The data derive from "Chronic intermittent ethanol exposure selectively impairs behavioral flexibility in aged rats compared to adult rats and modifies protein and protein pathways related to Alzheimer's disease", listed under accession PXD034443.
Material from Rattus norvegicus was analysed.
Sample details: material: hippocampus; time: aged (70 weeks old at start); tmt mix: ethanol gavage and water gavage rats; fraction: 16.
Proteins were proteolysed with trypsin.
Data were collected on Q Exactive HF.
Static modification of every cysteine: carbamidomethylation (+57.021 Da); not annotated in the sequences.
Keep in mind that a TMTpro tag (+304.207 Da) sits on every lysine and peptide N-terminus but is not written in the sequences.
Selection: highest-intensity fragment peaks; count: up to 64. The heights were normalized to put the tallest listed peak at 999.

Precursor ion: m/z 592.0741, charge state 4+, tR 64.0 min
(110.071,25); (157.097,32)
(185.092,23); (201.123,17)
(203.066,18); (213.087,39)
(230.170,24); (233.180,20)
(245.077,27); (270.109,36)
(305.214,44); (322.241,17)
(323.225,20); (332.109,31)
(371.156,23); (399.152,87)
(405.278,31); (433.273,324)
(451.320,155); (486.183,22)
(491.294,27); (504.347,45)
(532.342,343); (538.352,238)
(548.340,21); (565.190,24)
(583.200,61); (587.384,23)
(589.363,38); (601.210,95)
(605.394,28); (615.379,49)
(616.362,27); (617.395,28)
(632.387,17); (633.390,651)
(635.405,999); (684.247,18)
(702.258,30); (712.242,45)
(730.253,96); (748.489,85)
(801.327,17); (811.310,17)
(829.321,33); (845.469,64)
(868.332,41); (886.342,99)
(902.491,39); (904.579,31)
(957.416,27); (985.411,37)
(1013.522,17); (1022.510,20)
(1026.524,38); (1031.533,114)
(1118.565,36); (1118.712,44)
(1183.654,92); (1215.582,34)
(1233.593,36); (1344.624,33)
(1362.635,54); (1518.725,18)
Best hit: QVTPDGESDEVGVIPSK
Estimated confidence: 99%
PTMs: only the fixed ones
Chemical formula: C90[13C]14H171N21[15N]4O36
Theoretical neutral mass: 2364.2670 Da
Mass error: +0.1 ppm
Bond coverage: 15 of 16
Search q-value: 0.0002
Order not shown by the fragments: P4-D5
Interpreted peaks: 157.097 = int(VG) | 185.092 = int(PS) | 201.123 = int(VT) | 203.066 = int(SD) | 213.087 = int(PD) | 245.077 = int(DE) | 270.109 = int(PDG) | 305.214 = intact tag | 332.109 = int(ESD) | 371.156 = int(TPDG) | 399.152 = int(PDGE) | 405.278 = a1 | 433.273 = b1 | 451.320 = y1 | 486.183 = int(PDGES) | 504.347 = a2 | 532.342 = b2 | 538.352 = y2 | 601.210 = int(PDGESD) | 605.394 = a3 | 615.379 = b3-H2O | 616.362 = b3-NH3 | 617.395 = y3-H2O | 633.390 = b3 | 635.405 = y3 | 748.489 = y4 | 845.469 = b5 | 902.491 = b6 | 904.579 = y6 | 1013.522 = b7-H2O | 1031.533 = b7 | 1118.565 = b8 | 1215.582 = b9-H2O | 1233.593 = b9 | 1344.624 = b10-H2O | 1362.635 = b10 | 1518.725 = b12